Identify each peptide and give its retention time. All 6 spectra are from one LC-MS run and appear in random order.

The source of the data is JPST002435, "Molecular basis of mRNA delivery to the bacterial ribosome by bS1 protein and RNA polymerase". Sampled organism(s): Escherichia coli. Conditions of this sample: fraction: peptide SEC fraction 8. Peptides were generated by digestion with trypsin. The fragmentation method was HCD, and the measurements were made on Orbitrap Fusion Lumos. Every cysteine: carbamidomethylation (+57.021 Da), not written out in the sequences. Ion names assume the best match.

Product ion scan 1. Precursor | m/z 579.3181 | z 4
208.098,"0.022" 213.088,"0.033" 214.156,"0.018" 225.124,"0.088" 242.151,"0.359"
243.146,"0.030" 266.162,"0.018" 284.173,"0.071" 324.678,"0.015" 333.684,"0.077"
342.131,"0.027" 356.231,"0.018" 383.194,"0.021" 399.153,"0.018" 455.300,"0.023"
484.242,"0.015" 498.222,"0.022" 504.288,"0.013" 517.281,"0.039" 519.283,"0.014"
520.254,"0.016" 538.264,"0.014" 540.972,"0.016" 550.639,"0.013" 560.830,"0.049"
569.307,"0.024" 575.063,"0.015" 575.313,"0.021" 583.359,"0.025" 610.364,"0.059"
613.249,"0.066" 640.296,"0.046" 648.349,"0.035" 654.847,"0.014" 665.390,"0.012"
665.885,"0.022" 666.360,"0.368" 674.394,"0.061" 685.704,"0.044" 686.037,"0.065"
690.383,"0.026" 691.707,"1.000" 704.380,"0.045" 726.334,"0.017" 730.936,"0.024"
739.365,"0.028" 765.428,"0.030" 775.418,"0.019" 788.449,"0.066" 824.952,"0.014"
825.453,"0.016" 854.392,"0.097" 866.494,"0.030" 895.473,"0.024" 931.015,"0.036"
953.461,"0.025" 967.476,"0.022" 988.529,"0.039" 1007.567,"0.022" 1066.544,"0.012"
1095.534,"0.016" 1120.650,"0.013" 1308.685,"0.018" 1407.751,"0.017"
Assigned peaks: 284.173 y2 +HK | 569.307 y5 +GLD | 666.360 y6 +P | 333.684 y6++ | 765.428 y7 +V | 1007.567 y9 +NK | 504.288 y9++ | 1120.650 y10 +L | 560.830 y10++ | 610.364 y11++ +V | 674.394 y12++ +Q | 730.936 y13++ +I | 788.449 y14++ +D | 866.494 y16++ +GV | 931.015 y17++ +E | 988.529 y18++ +D | 691.707 y19+++ +P | 242.151 b2 +LQ | 640.296 b6 | 739.365 b7 +V | 854.392 b8 +D | 967.476 b9 +I | 1095.534 b10 +Q | 775.418 b14++ | 824.952 b15++ +V | 266.162 y2-H2O | 648.349 y6-H2O | 324.678 y6-H2O++ | 665.390 y12-H2O++ | 665.885 y12-NH3++ | 225.124 b2-NH3 | 214.156 a2 | 575.063 prec-NH3++++ | 213.088 internal-PD | 243.146 internal-NK | 342.131 internal-PDE | 356.231 internal-LNK | 383.194 internal-PGLD | 399.153 internal-PDEG | 455.300 internal-VLNK | 498.222 internal-PDEGV | 520.254 internal-PGLDH | 613.249 internal-PDEGVD | 575.313 prec-NH3++++ isotope | 825.453 b15++ isotope
Best hit: LQPDEGVDIQVLNKVPGLDHK
Reliability: firm
RT: 56.9 min

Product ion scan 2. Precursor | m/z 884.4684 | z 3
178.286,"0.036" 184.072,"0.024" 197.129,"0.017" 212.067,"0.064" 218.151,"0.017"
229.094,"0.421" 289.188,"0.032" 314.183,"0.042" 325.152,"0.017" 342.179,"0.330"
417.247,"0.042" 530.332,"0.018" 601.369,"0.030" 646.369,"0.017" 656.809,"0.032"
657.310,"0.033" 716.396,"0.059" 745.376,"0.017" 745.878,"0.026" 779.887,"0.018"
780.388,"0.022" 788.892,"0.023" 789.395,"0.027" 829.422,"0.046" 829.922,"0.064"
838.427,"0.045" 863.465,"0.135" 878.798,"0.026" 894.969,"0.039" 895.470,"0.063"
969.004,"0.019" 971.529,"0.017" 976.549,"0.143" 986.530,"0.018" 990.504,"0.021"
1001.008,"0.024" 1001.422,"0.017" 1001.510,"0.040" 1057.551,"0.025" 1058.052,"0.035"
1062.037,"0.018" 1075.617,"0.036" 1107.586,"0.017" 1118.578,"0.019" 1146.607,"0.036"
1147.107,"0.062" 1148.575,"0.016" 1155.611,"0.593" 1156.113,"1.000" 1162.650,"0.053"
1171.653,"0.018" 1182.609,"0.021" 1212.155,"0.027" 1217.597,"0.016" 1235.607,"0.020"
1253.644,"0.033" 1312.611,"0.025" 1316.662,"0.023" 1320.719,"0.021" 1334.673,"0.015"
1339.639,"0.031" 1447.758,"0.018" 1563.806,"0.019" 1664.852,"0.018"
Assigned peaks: 218.151 y2 +AK | 289.188 y3 +A | 417.247 y4 +Q | 530.332 y5 +I | 601.369 y6 +A | 716.396 y7 +D | 863.465 y8 +F | 976.549 y9 +I | 1075.617 y10 +V | 1162.650 y11 +S | 1320.719 y13 +SA | 1563.806 y16 +GAD | 1664.852 y17 +T | 1001.008 y20++ +AQH | 1057.551 y21++ +I | 1155.611 y23++ +PV | 1212.155 y24++ +I | 229.094 b2 +NN | 342.179 b3 +I | 745.376 b15++ | 788.892 b16++ +S | 838.427 b17++ +V | 894.969 b18++ +I | 1146.607 y23-H2O++ | 1147.107 y23-NH3++ | 212.067 b2-NH3 | 325.152 b3-NH3 | 779.887 b16-H2O++ | 829.422 b17-H2O++ | 314.183 a3 | 878.798 prec-NH3+++ | 197.129 internal-PV | 646.369 internal-PVIAQH | 745.878 b15++ isotope | 780.388 b16-H2O++ isotope | 789.395 b16++ isotope | 829.922 b17-H2O++ isotope | 895.470 b18++ isotope | 1001.510 y20++ isotope | 1058.052 y21++ isotope | 1156.113 y23++ isotope
Best hit: NNIPVIAQHTGADSASVIFDAIQAAK
Reliability: firm
RT: 76.5 min

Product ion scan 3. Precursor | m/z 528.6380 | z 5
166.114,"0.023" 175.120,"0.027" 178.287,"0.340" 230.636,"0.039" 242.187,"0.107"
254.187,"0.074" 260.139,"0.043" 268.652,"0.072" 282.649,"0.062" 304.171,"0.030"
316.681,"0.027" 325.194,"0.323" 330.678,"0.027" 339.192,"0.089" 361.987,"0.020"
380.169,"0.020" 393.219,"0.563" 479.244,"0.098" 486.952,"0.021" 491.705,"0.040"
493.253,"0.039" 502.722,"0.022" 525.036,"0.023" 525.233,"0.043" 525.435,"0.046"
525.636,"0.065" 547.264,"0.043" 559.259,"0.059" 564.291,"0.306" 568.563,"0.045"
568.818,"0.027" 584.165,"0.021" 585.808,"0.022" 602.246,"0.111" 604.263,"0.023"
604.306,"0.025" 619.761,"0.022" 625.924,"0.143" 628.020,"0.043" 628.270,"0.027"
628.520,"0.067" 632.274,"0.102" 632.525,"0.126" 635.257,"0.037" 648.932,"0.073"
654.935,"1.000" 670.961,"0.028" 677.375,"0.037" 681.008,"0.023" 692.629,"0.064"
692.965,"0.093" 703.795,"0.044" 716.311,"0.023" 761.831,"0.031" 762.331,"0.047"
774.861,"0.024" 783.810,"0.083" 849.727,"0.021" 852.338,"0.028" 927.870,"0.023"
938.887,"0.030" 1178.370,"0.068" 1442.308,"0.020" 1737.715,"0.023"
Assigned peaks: 175.120 y1 +R | 166.114 y2++ +R | 230.636 y3++ +E | 393.219 y6++ +PID | 479.244 y8++ +GD | 559.259 y9++ +C | 703.795 y11++ +CE | 783.810 y12++ +C | 852.338 y13++ +H | 568.563 y13+++ | 602.246 y14+++ +T | 625.924 y15+++ +A | 654.935 y16+++ +S | 692.629 y17+++ +I | 716.311 y18+++ +A | 493.253 b4 | 564.291 b5 +A | 282.649 b5++ | 677.375 b6 +I | 339.192 b6++ | 761.831 b13++ | 927.870 b16++ +CGD | 547.264 b5-NH3 | 330.678 b6-NH3++ | 525.036 prec-H2O^5 | 525.233 prec-NH3^5 | 380.169 internal-NHQ | 525.435 prec-NH3^5 isotope | 525.636 prec-NH3^5 2nd isotope | 692.965 y17+++ isotope | 762.331 b13++ isotope
Best hit: LNHQAISATHCCECGDPIDERR
Reliability: firm
RT: 19.8 min

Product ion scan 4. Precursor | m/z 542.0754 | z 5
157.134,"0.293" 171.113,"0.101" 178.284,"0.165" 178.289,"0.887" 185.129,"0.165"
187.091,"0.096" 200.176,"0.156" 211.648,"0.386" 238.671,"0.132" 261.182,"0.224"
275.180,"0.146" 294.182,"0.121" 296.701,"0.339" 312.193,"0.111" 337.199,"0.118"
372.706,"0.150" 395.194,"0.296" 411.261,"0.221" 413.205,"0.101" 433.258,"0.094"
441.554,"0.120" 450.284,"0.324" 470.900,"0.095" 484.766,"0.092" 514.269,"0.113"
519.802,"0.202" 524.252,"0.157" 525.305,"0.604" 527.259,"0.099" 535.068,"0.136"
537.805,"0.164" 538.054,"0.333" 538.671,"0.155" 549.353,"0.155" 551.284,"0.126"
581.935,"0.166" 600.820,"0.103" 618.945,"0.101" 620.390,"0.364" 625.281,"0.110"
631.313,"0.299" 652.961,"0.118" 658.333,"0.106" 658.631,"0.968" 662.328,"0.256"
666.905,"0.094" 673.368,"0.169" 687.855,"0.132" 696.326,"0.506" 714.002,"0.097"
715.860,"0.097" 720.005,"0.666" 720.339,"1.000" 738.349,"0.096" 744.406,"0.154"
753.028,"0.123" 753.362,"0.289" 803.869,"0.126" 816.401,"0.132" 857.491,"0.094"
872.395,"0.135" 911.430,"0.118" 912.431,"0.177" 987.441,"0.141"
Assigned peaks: 673.368 y5 | 744.406 y6 +A | 372.706 y6++ | 857.491 y7 +L | 551.284 y9++ +DE | 600.820 y10++ +V | 658.333 y11++ +D | 738.349 y12++ +C | 803.869 y13++ +M | 872.395 y14++ +H | 581.935 y14+++ | 987.441 y16++ +TE | 658.631 y16+++ | 696.326 y17+++ +I | 720.005 y18+++ +A | 753.028 y19+++ +V | 337.199 b3 +KHA | 450.284 b4 +I | 549.353 b5 +V | 275.180 b5++ | 620.390 b6 +A | 484.766 y8-H2O++ | 433.258 b4-NH3 | 538.671 prec-NH3^5 | 527.259 internal-HFIE | 720.339 y18+++ isotope | 753.362 y19+++ isotope
Best hit: KHAIVAITEHMCDVDELAHFIEK
Reliability: firm
RT: 59.0 min

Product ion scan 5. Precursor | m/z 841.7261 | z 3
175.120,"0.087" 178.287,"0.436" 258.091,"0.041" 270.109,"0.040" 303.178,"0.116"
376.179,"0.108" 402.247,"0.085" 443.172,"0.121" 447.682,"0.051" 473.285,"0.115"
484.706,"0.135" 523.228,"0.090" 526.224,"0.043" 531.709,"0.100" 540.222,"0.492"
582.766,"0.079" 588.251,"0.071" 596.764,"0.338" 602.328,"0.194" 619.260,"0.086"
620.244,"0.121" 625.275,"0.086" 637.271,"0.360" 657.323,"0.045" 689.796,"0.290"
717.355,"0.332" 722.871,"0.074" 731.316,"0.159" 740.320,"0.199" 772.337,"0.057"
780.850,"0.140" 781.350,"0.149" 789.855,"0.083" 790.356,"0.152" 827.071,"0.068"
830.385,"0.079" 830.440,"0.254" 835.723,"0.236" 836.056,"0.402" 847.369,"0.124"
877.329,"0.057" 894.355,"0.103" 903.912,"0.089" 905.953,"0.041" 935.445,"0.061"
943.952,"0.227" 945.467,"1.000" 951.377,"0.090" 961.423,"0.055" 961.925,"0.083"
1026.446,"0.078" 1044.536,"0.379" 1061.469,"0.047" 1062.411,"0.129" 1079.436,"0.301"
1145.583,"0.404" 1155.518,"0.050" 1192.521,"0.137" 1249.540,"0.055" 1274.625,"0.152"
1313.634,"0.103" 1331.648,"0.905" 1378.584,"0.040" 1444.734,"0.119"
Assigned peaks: 175.120 y1 +R | 303.178 y2 +Q | 402.247 y3 +V | 473.285 y4 +A | 602.328 y5 +E | 717.355 y6 +D | 830.440 y7 +L | 945.467 y8 +D | 1044.536 y9 +V | 1145.583 y10 +T | 1274.625 y11 +E | 1331.648 y12 +G | 1444.734 y13 +I | 722.871 y13++ | 943.952 y17++ | 523.228 b5 | 637.271 b6 +N | 894.355 b8 +PC | 447.682 b8++ | 951.377 b9 +G | 1079.436 b10 +Q | 540.222 b10++ | 1192.521 b11 +I | 596.764 b11++ | 1249.540 b12 +G | 625.275 b12++ | 1378.584 b13 +E | 689.796 b13++ | 740.320 b14++ +T | 789.855 b15++ +V | 847.369 b16++ +D | 903.912 b17++ +L | 961.423 b18++ +D | 1061.469 b20++ +EA | 1313.634 y12-H2O | 657.323 y12-H2O++ | 935.445 y17-NH3++ | 619.260 b6-H2O | 620.244 b6-NH3 | 877.329 b8-NH3 | 1062.411 b10-NH3 | 531.709 b10-NH3++ | 588.251 b11-NH3++ | 731.316 b14-H2O++ | 780.850 b15-H2O++ | 835.723 prec-H2O+++ | 836.056 prec-NH3+++ | 258.091 internal-PC | 443.172 internal-ANPC | 781.350 b15-H2O++ isotope | 790.356 b15++ isotope | 961.925 b18++ isotope
Best hit: QDHAANPCGQIGETVDLDEAVQR
Reliability: firm
RT: 44.9 min

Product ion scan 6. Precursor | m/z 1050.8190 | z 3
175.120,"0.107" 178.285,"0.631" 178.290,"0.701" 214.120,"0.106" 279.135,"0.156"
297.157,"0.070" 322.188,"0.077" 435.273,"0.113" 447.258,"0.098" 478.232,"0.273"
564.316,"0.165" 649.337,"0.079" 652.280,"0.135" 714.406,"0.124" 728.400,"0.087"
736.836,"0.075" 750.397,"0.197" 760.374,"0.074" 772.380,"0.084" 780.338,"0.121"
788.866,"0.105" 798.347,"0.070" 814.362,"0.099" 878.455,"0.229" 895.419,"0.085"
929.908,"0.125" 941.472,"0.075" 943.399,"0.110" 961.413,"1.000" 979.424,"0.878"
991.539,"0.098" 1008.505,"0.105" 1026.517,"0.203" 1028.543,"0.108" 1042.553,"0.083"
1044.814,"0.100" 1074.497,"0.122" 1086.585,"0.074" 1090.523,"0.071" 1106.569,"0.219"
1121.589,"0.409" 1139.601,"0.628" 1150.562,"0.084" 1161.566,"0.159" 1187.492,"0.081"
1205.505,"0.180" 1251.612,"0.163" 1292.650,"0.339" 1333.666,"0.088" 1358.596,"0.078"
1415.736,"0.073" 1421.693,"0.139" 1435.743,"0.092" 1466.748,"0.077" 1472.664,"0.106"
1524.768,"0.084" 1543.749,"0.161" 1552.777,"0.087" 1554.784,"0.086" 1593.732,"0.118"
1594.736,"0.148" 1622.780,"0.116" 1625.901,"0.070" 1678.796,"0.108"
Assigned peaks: 175.120 y1 +R | 322.188 y2 +F | 435.273 y3 +I | 564.316 y4 +E | 750.397 y5 +W | 878.455 y6 +Q | 991.539 y7 +I | 1106.569 y8 +D | 1292.650 y9 +W | 1421.693 y10 +E | 1678.796 y12 +EQ | 1205.505 b10 | 1472.664 b13 +PAV | 736.836 b13++ | 929.908 b16++ +EQE | 1358.596 b22++ | 1150.562 y18-NH3++ | 1187.492 b10-H2O | 1044.814 prec-H2O+++
Best hit: EMSDEELKENPAVEQEWDIQWEIFR
Reliability: firm
RT: 88.1 min